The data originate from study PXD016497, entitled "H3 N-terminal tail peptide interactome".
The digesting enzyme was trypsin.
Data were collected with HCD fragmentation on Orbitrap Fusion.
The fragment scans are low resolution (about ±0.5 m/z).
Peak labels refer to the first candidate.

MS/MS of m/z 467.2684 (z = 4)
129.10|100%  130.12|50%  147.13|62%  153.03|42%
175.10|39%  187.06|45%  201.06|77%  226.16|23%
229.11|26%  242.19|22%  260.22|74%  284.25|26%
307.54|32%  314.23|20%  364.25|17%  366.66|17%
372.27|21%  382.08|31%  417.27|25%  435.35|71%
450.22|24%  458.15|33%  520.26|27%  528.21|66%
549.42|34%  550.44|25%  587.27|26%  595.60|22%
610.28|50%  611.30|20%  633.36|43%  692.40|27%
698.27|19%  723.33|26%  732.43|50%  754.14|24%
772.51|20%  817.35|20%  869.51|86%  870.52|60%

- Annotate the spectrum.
  147.13 = y1+ +K | 260.22 = y2+ +I | 587.27 = y5+ +VID | 772.51 = y7+ +GK | 869.51 = y8+ +P | 435.35 = y8++ | 549.42 = y10++ +PM | 366.66 = y10+++ | 201.06 = b4++ | 528.21 = b5+ +Q | 698.27 = b7+ +IG | 129.10 = y1-H2O+ | 242.19 = y2-H2O+ | 187.06 = a2+ | 870.52 = y8+ iso1

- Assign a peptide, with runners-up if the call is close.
  DVKGQIGAPMPGKVIDIK (99%)

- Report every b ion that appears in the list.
  b4, b5 and b7.

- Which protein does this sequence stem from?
  Pyruvate carboxylase (pc.L, A0A974D4L2), residues 1106 to 1123.

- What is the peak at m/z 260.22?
  m/z 260.22 is identified as y2+, representing the last 2 residues (IK), charge 1+.